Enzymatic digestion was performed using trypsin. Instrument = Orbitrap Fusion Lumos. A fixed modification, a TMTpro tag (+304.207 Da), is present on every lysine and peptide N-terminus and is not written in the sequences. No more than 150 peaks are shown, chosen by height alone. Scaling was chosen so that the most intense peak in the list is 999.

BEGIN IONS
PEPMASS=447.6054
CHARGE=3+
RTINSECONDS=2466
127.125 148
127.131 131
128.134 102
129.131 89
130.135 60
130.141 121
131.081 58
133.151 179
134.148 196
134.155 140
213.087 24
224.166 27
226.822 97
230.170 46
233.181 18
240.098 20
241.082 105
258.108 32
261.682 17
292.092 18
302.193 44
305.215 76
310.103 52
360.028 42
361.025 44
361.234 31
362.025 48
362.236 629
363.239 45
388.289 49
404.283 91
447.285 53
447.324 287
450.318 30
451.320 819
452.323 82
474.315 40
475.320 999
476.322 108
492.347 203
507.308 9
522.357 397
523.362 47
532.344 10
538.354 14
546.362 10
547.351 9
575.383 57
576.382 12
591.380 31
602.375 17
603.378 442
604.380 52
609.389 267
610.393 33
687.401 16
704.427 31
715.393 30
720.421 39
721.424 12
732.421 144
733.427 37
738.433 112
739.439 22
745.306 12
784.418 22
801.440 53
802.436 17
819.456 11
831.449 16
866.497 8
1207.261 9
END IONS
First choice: GIQESAK
Reliability: secure, 99%
Modified residues: only the fixed ones
Molecular formula: C46[13C]14H103N11[15N]4O18
Calculated monoisotopic mass: 1339.7957 Da
Precursor mass error: -1.0 ppm
Explained intensity: 79%
Bond coverage: 6 of 6
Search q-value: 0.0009
Measured neutral mass: 1339.794 Da
Residues the ladder does not order: none
Fragment assignments: 127.125 (tag reporter) | 127.131 (tag reporter) | 128.134 (tag reporter) | 129.131 (tag reporter) | 130.135 (tag reporter) | 130.141 (tag reporter) | 133.151 (tag reporter) | 134.148 (tag reporter) | 134.155 (tag reporter) | 240.098 (internal-QE-H2O) | 258.108 (internal-QE) | 261.682 (y2++) | 305.215 (whole tag) | 362.236 (b1) | 363.239 (b1 13C) | 451.320 (y1) | 452.323 (y1 13C) | 475.320 (b2) | 476.322 (b2 13C) | 522.357 (y2) | 523.362 (y2 13C) | 575.383 (a3) | 576.382 (a3 13C) | 591.380 (y3-H2O) | 603.378 (b3) | 604.380 (b3 13C) | 609.389 (y3) | 610.393 (y3 13C) | 704.427 (a4) | 715.393 (b4-NH3) | 720.421 (y4-H2O) | 721.424 (y4-H2O 13C) | 732.421 (b4) | 733.427 (b4 13C) | 738.433 (y4) | 739.439 (y4 13C) | 801.440 (b5-H2O) | 819.456 (b5) | 866.497 (y5)